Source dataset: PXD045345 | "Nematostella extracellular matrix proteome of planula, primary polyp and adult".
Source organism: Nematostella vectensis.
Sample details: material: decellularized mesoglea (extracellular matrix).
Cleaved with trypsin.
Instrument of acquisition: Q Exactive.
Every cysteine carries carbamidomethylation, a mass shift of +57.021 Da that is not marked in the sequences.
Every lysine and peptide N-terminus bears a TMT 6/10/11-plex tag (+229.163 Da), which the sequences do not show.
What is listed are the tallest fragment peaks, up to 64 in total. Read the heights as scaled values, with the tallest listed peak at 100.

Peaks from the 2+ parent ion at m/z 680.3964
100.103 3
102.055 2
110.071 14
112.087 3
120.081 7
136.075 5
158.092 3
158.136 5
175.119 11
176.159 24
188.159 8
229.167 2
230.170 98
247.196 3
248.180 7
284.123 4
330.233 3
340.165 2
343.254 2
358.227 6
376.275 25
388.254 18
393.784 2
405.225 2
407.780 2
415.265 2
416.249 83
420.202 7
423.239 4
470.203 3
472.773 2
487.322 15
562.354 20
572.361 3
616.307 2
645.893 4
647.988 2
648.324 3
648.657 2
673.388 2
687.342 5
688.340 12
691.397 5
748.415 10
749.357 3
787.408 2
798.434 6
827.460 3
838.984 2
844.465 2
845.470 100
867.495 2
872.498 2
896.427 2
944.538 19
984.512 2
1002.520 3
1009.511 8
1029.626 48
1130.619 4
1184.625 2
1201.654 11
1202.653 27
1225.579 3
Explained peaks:
376.28: y1+
562.35: y2+
691.40: y3+
748.42: y4+
845.47: y5+
423.24: y5++
944.54: y6+
472.77: y6++
416.25: b1+
798.43: b5+
984.51: b6+
673.39: y3-H2O+
827.46: y5-H2O+
388.25: a1+
487.32: a2+
284.12: PGE internal
470.20: PGEW internal
102.06: imm E
230.17: intact tag
First choice: WVPGEWK
Certainty: secure
Runners-up: none
Matched intensity: 60%
Cleavages seen: 6 of 6
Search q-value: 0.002